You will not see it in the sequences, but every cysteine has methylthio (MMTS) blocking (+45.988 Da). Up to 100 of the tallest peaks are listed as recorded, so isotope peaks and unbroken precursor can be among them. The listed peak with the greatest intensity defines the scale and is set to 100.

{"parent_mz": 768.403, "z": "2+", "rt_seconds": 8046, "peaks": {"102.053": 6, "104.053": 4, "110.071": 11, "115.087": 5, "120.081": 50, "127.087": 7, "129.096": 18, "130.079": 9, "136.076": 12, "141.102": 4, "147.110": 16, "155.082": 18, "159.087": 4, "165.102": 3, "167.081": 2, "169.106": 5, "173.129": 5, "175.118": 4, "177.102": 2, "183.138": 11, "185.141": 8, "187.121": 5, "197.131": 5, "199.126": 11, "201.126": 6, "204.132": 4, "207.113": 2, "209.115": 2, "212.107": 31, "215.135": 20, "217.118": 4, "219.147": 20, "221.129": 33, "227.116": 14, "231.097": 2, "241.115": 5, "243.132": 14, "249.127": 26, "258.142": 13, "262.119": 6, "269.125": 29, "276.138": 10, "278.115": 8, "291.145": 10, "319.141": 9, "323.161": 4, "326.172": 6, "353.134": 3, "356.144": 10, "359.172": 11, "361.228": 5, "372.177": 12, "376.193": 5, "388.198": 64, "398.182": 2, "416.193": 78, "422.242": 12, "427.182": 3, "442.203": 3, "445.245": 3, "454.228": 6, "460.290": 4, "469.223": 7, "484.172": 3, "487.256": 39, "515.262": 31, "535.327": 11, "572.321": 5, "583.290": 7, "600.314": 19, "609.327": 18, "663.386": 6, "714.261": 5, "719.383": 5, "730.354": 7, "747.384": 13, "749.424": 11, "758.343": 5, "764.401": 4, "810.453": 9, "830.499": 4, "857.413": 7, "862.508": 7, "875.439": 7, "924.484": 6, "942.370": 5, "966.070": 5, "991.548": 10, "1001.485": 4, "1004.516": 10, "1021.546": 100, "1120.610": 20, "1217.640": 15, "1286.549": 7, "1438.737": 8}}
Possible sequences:
#1 PGGGFVPNFQLFQK, 99%
Mods: none; Elemental formula: C74H106N18O18; Monoisotopic mass: 1534.7932 Da; Intensity explained: 52%; Bonds covered: 12 of 13; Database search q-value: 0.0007; Protein: Glutathione peroxidase (GPX3, A0A8V0YPP2); Observed mass: 1534.791 Da; Stretches of unproven order: F12-Q13
Identified fragments: 147.110 y1+ +K, 422.242 y3+ +FQ, 535.327 y4+ +L, 663.386 y5+ +Q, 810.453 y6+ +F, 924.484 y7+ +N, 1021.546 y8+ +P, 1120.610 y9+ +V, 1438.737 y13+, 155.082 b2+ +PG, 212.107 b3+ +G, 269.125 b4+ +G, 416.193 b5+ +F, 515.262 b6+ +V, 1001.485 b10+, 258.142 y2-NH3+, 454.228 y7-NH3++, 1004.516 y8-NH3+, 398.182 b5-H2O+, 127.087 a2+, 388.198 a5+, 262.119 internal NF, 319.141 internal GGGF, 359.172 internal PNF, 600.314 internal PNFQL, 747.384 internal PNFQLF, 120.081 immonium F

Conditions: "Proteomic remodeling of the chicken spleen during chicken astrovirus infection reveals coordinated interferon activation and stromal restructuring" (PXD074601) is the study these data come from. Sample: Gallus gallus. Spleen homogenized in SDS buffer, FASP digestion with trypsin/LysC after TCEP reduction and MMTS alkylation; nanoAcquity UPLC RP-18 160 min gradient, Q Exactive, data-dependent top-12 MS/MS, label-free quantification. Recorded for this sample: strain: specific-pathogen-free White Leghorn; material: spleen; time: 4 days post-infection. Enzymatic digestion was performed using trypsin. The experiment used Q Exactive as its mass spectrometer.